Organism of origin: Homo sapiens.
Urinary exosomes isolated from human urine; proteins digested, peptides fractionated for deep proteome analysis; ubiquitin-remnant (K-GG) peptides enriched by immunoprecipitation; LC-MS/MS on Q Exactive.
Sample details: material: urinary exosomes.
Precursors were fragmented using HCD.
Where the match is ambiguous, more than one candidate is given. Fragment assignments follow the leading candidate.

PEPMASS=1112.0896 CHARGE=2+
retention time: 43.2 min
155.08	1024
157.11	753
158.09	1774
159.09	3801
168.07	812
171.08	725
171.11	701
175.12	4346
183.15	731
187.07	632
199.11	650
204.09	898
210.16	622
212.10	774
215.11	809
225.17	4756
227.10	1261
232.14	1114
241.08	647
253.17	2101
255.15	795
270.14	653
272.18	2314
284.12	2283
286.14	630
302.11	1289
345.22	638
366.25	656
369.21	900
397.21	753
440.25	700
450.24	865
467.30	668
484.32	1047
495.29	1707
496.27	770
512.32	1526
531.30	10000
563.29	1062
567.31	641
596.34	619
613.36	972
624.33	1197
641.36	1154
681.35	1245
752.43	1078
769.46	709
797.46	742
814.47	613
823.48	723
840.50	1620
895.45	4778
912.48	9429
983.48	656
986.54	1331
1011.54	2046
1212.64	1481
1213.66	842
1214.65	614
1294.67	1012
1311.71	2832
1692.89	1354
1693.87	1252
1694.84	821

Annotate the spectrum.
y1+ +R	175.12
y2+ +G	232.14
y3+ +I	345.22
y4+ +W	531.30
y9+	986.54
y11+ +PE	1212.64
y12+ +V	1311.71
b4+	512.32
b5+ +E	641.36
b8+ +GVD	912.48
b9+ +V	1011.54
b12+ +PEG	1294.67
b16+	1692.89
y1-H2O+	157.11
y1-NH3+	158.09
y2-NH3+	215.11
y16-NH3+	1694.84
b2-NH3+	253.17
b3-NH3+	366.25
b4-NH3+	495.29
b5-NH3+	624.33
b6-NH3+	681.35
b8-NH3+	895.45
a4+	484.32
a5+	613.36
internal GL	171.11
internal EG	187.07
internal PE-CO	199.11
internal PE	227.10
internal PEG	284.12
internal EGV	286.14
internal DW	302.11
internal PEGLAV	567.31
immonium W	159.09

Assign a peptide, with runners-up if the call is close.
RLIEEGVDVPEGLAVDWIGR
Estimated confidence: high
Competing matches: none

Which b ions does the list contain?
b4, b5, b8, b9, b12 and b16.

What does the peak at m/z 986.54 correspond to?
m/z: 986.54 | Ion: y9+ | Description: the last 9 residues (GLAVDWIGR), charge 1+

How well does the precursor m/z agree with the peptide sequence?
The calculated value is m/z 1112.0920, and the resulting error is -2.2 ppm.